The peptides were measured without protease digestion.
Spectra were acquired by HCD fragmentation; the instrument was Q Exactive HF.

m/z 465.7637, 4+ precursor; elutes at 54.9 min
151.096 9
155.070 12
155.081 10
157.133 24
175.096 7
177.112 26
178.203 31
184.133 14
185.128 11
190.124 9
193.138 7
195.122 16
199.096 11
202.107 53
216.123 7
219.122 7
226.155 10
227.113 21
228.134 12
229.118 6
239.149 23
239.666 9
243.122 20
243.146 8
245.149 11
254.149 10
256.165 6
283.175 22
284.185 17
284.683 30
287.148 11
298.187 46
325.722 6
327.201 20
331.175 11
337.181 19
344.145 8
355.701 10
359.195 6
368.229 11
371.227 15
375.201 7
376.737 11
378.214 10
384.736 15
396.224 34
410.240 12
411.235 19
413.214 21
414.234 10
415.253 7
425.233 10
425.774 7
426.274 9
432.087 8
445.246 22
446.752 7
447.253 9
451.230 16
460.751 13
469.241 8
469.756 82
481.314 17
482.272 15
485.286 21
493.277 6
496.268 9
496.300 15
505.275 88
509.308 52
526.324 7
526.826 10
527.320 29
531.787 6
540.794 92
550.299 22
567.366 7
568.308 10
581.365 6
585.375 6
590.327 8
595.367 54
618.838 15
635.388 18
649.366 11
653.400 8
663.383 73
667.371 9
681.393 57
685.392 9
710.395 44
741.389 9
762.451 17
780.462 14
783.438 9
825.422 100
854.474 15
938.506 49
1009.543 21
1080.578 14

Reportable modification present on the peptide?
No modifications to list.

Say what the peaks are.
825.422 is y(7), 540.794 is y(10)²⁺, 505.275 is y(9)²⁺, 469.756 is y(8)²⁺, 663.383 is b(7)-H2O, 681.393 is b(7), 595.367 is y(5), 509.308 is b(5)-H2O, 938.506 is y(8), 298.187 is y(5)²⁺, 710.395 is y(6), 396.224 is b(4)-H2O, 527.320 is b(5), 157.133 is internal AL-CO, 445.246 is y(13)³⁺, 227.113 is y(2), 413.214 is y(7)²⁺, 1009.543 is y(9), 762.451 is b(8)-H2O, 618.838 is y(12)²⁺, 496.300 is y(4), 780.462 is b(8), 1080.578 is y(10), 460.751 is y(8)-H2O²⁺, 228.134 is internal GVA, 185.128 is internal AL, 414.234 is b(4), 155.081 is internal PG, 254.149 is internal PGV, 355.701 is y(6)²⁺, 496.268 is y(9)-H2O²⁺, 667.371 is y(13)²⁺, 653.400 is a(7), 590.327 is y(11)²⁺, 344.145 is internal LDD, 229.118 is internal LD, 531.787 is y(10)-H2O²⁺, 256.165 is internal AAL

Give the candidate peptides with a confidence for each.
EGKVLPGVAALDDVRIHA
Reliability: almost certain, 99%
Other contenders: n/a